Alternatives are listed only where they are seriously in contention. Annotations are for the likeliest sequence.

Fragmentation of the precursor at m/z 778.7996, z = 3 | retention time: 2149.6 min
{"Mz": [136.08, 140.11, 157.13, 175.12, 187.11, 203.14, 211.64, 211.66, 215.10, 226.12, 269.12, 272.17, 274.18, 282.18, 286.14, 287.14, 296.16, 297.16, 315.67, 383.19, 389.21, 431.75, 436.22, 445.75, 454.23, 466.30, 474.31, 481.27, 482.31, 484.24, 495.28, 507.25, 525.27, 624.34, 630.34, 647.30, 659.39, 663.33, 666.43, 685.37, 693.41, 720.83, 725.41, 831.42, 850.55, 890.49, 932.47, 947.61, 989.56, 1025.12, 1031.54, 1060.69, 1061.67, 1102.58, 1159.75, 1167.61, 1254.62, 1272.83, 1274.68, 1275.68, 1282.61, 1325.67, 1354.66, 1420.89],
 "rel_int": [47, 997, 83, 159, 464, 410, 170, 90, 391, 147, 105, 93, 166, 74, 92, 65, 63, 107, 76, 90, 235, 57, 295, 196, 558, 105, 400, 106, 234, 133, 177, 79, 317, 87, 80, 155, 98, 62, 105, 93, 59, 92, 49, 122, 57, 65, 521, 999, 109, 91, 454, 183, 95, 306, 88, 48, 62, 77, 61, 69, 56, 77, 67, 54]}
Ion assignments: y1 +R (175.12), y2 +P (272.17), y4 +PI (482.31), y5 +K(prop) (666.43), y6 +K(prop) (850.55), y7 +P (947.61), y7 2+ (474.31), y8 +I (1060.69), y9 +V (1159.75), y17 2+ (1025.12), b2 +DV (215.10), b3 +A (286.14), b4 +P (383.19), b12 (1274.68), a2 (187.11), int APQ (297.16), int PK(prop)K(prop) (466.30), int PQAPVH (630.34), int PVHFLV (693.41), b12 13C (1275.68)
Peptide matches: {"DVAPQAPVHFLVIPK(prop)K(prop)PIPR": "90%"}
Formula: C112H180N28O26
Error: +6.3 ppm
Intensity explained: 35%
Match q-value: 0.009
Protein: Adenosine 5'-monophosphoramidase HINT2 (HINT2, Q9BX68)
Neutral mass: 2333.377 Da
Residues whose order the peaks leave open: D1-V2, Q5-L11, P17-I18

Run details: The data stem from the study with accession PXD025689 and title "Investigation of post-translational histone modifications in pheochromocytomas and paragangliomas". Origin (species): Homo sapiens. Sample details: extract: histone enrichment, propionylation and phenyl isocyanate derivatisation. Protease used: trypsin. Measured on Q Exactive HF.